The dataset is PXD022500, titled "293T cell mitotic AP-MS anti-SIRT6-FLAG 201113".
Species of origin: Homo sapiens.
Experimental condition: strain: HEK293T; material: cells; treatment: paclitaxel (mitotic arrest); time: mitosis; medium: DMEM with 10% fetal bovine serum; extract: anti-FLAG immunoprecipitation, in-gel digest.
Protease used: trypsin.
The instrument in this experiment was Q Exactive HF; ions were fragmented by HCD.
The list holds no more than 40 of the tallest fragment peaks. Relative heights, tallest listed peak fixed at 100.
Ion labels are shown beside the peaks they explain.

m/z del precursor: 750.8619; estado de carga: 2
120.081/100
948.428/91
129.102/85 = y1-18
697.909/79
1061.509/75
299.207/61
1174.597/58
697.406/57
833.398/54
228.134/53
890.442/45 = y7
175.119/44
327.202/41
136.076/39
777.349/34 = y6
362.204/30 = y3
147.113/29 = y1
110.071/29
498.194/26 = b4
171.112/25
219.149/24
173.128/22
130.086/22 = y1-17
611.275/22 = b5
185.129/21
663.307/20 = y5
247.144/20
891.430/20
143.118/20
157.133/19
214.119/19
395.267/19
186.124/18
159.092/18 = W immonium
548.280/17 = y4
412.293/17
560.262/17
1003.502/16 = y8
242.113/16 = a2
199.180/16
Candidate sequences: {"[+57.0215]-DPNNLLNDWSQK": 0.65}